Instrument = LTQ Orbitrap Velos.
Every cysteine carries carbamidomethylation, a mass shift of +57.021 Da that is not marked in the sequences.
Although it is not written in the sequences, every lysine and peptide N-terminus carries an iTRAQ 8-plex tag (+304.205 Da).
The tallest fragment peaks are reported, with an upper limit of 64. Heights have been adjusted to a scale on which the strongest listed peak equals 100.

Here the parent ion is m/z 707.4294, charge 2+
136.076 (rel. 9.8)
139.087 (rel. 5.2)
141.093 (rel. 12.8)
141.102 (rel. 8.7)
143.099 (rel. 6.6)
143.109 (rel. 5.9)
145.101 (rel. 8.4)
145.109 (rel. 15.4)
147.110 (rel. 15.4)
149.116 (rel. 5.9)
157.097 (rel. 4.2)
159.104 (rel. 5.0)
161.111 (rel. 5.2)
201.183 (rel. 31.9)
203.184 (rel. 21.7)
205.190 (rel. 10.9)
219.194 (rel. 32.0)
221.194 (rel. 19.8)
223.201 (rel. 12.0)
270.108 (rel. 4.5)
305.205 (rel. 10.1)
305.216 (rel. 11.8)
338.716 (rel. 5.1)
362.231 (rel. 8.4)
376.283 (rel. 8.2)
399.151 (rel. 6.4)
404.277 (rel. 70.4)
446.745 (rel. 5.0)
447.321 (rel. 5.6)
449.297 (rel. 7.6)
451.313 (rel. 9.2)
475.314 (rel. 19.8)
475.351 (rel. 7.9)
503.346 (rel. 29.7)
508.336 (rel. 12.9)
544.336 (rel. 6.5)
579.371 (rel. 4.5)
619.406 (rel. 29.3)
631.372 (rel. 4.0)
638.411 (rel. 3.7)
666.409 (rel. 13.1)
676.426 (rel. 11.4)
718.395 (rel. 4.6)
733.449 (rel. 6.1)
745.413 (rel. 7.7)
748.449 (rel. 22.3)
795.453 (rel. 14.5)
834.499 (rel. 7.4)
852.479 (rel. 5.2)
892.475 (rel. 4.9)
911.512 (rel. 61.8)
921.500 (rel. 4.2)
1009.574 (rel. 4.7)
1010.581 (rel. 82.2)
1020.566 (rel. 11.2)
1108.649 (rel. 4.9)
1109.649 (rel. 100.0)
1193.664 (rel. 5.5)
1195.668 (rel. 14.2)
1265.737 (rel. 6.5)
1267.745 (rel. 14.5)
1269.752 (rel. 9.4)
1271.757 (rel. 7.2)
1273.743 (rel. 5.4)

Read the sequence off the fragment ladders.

The neutral mass is 1412.844 Da for the 2+ precursor at m/z 707.4294.

y ions in order from the C-terminus, measured from water plus a proton (19.018):
y1 451.313: +432.295 = K(+304.21)
y3 619.406: +168.093 = perhaps A + P (order unknown)
y4 748.449: +129.043 = E
y5 911.512: +163.063 = Y
y6 1010.581: +99.069 = V
Last y -> MH+ (whole peptide): 403.27 = V with the terminal +304.21

The b-ion series, read from the N-terminus, with a start of 1.007 (one proton):
b1 404.277: +403.270 = V with the terminal +304.21
b2 503.346: +99.069 = V
b3 666.409: +163.063 = Y
b4 795.453: +129.044 = E
Delta mass, final b ion to full peptide (MH+ minus water): 600.39 = a gap that this step does not resolve

Together the steps give VVYE[gap 168.093]K, with each open stretch written as its mass.

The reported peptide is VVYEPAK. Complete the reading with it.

- PA: calculated 168.090, observed 168.093
The whole peptide comes to 1412.849 Da, against 1412.844 measured.

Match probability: 0.99
Ions assigned: y6 at 1010.581 | b1 at 404.277 | y5 at 911.512 | b2 at 503.346 | y3 at 619.406 | y4 at 748.449 | b4 at 795.453 | b3 at 666.409 | whole tag at 305.216 | Y immonium at 136.076 | y1 at 451.313 | a1 at 376.283 | a2 at 475.351 | a3 at 638.411